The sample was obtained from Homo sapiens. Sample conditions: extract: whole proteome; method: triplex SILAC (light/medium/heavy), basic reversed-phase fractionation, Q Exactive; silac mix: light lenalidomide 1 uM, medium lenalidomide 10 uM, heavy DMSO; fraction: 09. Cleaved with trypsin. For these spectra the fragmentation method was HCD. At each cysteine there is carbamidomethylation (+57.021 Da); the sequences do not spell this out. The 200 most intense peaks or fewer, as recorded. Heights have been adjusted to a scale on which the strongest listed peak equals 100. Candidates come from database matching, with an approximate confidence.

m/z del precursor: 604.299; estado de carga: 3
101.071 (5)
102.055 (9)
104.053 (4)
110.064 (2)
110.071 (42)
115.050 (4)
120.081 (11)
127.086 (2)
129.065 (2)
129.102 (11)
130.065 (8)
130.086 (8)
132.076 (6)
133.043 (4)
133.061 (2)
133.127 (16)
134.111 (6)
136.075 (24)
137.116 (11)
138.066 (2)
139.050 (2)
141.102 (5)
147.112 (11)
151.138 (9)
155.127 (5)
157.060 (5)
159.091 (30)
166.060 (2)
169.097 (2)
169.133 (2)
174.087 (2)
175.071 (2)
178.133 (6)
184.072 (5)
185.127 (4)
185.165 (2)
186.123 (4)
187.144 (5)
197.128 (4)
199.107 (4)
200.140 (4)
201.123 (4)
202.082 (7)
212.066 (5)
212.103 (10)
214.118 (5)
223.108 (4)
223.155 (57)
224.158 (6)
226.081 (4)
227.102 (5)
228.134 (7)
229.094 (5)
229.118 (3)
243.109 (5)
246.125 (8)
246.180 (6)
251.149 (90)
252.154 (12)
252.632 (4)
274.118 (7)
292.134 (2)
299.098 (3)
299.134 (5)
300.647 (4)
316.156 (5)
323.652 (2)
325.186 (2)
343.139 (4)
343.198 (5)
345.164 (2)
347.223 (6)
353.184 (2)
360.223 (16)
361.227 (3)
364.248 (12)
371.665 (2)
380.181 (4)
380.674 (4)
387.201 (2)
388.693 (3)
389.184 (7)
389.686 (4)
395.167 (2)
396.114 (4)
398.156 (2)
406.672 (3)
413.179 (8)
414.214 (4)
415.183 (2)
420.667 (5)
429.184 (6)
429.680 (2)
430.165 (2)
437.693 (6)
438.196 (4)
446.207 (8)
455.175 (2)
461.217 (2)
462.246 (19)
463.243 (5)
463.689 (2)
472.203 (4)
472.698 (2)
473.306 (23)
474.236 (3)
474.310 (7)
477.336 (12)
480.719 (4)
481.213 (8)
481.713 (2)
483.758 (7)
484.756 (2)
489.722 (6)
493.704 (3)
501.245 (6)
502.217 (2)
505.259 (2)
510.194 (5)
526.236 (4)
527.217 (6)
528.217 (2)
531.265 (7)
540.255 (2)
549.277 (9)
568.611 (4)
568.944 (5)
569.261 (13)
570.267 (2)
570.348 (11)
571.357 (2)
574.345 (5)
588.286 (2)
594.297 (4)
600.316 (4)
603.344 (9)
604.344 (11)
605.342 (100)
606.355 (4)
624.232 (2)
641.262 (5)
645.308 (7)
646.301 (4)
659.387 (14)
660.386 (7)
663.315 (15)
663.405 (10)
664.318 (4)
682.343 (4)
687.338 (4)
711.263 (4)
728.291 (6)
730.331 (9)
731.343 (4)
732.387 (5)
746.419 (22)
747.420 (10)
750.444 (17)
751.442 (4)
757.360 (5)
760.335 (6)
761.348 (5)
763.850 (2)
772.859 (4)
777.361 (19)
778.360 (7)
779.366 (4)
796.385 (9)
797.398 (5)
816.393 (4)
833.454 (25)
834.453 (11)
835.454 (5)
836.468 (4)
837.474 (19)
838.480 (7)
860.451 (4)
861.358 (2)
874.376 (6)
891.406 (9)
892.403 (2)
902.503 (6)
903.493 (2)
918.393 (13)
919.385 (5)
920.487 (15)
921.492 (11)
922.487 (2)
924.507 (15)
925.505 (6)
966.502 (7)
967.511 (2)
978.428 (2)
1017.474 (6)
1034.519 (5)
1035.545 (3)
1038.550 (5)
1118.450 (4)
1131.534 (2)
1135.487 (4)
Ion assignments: 110.071 (imm H) | 129.102 (y1-H2O) | 130.086 (y1-NH3) | 147.112 (y1) | 157.060 (internal SS-H2O) | 159.091 (imm W) | 174.087 (internal NS-CO) | 175.071 (internal SS) | 184.072 (internal NS-H2O) | 186.123 (internal NV-CO) | 200.140 (internal LN-CO) | 202.082 (internal NS) | 212.103 (internal PN) | 214.118 (internal NV) | 223.155 (a2) | 224.158 (a2 M+1) | 228.134 (internal LN) | 229.094 (internal NN) | 246.125 (internal SW-CO) | 246.180 (y2) | 251.149 (b2) | 252.154 (b2 M+1) | 274.118 (internal SW) | 299.134 (internal PNS) | 323.652 (b6-NH3 2+) | 325.186 (internal LPN) | 343.198 (y3-NH3) | 360.223 (y3) | 361.227 (y3 M+1) | 380.181 (b7-H2O 2+) | 380.674 (b7-NH3 2+) | 387.201 (internal SWL) | 389.184 (b7 2+) | 389.686 (b7 2+ M+1) | 413.179 (internal PNSN) | 414.214 (internal WLN) | 430.165 (internal NSNN) | 437.693 (b8-NH3 2+) | 438.196 (b8-NH3 2+ M+1) | 446.207 (b8 2+) | 462.246 (b4) | 473.306 (y4) | 474.236 (internal SSWL) | 474.310 (y4 M+1) | 480.719 (b9-H2O 2+) | 481.213 (b9-NH3 2+) | 481.713 (b9-NH3 2+ M+1) | 489.722 (b9 2+) | 501.245 (internal SWLN) | 527.217 (internal PNSNN) | 528.217 (internal PNSNN M+1) | 531.265 (b5-H2O) | 549.277 (b5) | 641.262 (internal PNSNNN) | 645.308 (b6-H2O) | 646.301 (b6-NH3) | 659.387 (y5) | 660.386 (y5 M+1) | 663.315 (b6) | 664.318 (b6 M+1) | 746.419 (y6) | 747.420 (y6 M+1) | 760.335 (b7-NH3) | 777.361 (b7) | 778.360 (b7 M+1) | 779.366 (b7 M+2) | 833.454 (y7) | 834.453 (y7 M+1) | 835.454 (y7 M+2) | 874.376 (b8-NH3) | 891.406 (b8) | 892.403 (b8 M+1) | 920.487 (y8) | 921.492 (y8 M+1) | 978.428 (b9) | 1034.519 (y9) | 1131.534 (y10-NH3) | 1135.487 (b11-NH3)
Candidate: HLPNSNNNSSSWLNVK
Est. probability: 0.99
PTMs: none
Formula: C77H119N25O26
Intensity explained: 51%
Backbone bonds with an ion: 13 of 15
Source protein: Pleckstrin homology domain-containing family G member 3 (PLEKHG3, A1L390)
Position in protein: 57-72
Measured neutral mass: 1809.875 Da
Order not shown by the fragments: H1-L2, P3-N4